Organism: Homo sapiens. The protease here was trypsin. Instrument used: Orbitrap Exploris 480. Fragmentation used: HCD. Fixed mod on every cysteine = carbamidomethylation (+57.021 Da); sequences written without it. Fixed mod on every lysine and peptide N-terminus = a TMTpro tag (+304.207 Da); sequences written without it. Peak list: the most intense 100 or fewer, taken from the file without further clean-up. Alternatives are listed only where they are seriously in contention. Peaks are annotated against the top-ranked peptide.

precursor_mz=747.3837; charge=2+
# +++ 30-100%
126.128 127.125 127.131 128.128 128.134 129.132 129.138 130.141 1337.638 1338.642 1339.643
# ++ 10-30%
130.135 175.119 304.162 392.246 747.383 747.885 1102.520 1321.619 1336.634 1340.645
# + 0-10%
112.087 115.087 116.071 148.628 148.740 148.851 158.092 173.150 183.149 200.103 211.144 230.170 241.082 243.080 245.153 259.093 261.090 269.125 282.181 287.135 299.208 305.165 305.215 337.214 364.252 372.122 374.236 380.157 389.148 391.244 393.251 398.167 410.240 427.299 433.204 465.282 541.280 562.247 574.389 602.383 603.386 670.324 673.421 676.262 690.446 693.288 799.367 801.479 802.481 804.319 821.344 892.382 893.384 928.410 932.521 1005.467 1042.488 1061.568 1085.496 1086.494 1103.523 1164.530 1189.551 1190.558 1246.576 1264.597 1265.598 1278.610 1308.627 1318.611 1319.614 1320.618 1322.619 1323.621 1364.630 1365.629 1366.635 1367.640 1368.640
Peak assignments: 175.119 is y1 +R, 304.162 is y2 +E, 433.204 is y3 +E, 562.247 is y4 +E, 693.288 is y5 +M, 821.344 is y6 +Q, 892.382 is y7 +A, 1005.467 is y8 +L, 1102.520 is y9 +P, 392.246 is b1 +S, 602.383 is b3 +PL, 673.421 is b4 +A, 801.479 is b5 +Q, 932.521 is b6 +M, 1061.568 is b7 +E, 158.092 is y1-NH3, 287.135 is y2-NH3, 676.262 is y5-NH3, 804.319 is y6-NH3, 1085.496 is y9-NH3, 364.252 is a1, 574.389 is a3, 747.383 is precursor++, 282.181 is PLA internal, 389.148 is QME internal, 410.240 is PLAQ internal, 541.280 is PLAQM internal, 670.324 is PLAQME internal, 112.087 is immonium R-NH3, 305.215 is whole tag, 126.128 is reporter, 127.125 is reporter, 127.131 is reporter, 128.128 is reporter, 128.134 is reporter, 129.132 is reporter, 129.138 is reporter, 130.135 is reporter, 130.141 is reporter, 305.165 is y2 isotope, 393.251 is b1 isotope, 603.386 is b3 isotope, 747.885 is precursor++ isotope, 802.481 is b5 isotope, 893.384 is y7 isotope, 1086.494 is y9-NH3 isotope, 1103.523 is y9 isotope
Top candidate: SPLAQMEEER
Match probability: 0.99
Next best: none close
Modifications: only the fixed ones | Calculated mass: 1492.7516 Da | Matched intensity: 68% | Bond coverage: 9 of 9 | Protein match: Septin-7 (SEPTIN7, Q16181) | Position in protein: 334-343 | Protein's organism: Homo sapiens | Neutral mass: 1492.753 Da | Residues the ladder does not order: none